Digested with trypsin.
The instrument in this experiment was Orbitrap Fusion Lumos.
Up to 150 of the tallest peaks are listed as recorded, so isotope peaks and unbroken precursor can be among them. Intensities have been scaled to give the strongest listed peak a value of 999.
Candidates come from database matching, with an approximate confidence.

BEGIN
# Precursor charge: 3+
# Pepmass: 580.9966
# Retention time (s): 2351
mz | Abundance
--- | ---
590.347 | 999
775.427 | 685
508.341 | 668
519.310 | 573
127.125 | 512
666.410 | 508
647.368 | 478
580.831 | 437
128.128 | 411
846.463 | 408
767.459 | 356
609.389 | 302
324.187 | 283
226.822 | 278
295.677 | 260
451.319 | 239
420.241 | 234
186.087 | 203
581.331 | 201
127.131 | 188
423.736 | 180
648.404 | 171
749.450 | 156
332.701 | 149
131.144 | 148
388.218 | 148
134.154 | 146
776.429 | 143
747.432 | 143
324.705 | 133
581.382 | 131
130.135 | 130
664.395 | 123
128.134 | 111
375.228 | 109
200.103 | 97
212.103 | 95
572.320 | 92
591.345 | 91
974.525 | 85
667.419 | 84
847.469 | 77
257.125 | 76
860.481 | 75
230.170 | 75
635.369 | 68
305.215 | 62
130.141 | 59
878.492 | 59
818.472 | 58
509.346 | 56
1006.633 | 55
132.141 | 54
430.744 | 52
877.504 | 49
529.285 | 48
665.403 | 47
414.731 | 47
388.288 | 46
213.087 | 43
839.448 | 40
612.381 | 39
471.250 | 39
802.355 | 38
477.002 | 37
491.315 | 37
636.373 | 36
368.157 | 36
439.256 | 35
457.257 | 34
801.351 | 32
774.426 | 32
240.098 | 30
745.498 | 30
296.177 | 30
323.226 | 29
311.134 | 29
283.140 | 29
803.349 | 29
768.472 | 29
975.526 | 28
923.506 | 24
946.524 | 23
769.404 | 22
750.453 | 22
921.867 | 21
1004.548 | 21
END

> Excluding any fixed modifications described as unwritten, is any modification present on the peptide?
Yes, it carries a TMTpro tag on the N-terminus and a TMTpro tag on K12.

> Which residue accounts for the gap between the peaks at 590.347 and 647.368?
Between the peaks lies a gap of 57.021, matching glycine (G), for which the residue mass is 57.021.

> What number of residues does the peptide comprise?
Length: 12 residues.

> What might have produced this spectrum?
(+304.21)-DVAGQAQTGTGK(+304.21) [confident]

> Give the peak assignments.
127.13 tag reporter, 127.13 tag reporter, 128.13 tag reporter, 128.13 tag reporter, 130.14 tag reporter, 130.14 tag reporter, 131.14 tag reporter, 132.14 tag reporter, 134.15 tag reporter, 186.09 internal GQ, 200.10 internal QA, 257.13 internal AGQ, 305.22 cleaved tag, 324.71 y4-18^2, 375.23 y5-18^2, 420.24 b1, 439.26 y6-18^2, 451.32 y1, 491.32 a2, 508.34 y2, 509.35 y2 13C, 519.31 b2, 590.35 b3, 591.35 b3 13C, 609.39 y3, 647.37 b4, 648.40 y4-18, 666.41 y4, 667.42 y4 13C, 747.43 a5, 749.45 y5-18, 750.45 y5-18 13C, 767.46 y5, 775.43 b5, 776.43 b5 13C, 818.47 a6, 846.46 b6, 847.47 b6 13C, 877.50 y6-18, 878.49 y6-17, 946.52 a7, 974.53 b7, 975.53 b7 13C

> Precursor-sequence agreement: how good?
Calculated m/z 580.9960 implies an error of +1.0 ppm.

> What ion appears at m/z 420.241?
That peak, m/z 420.241, is b1: the first residue (D), charge 1+.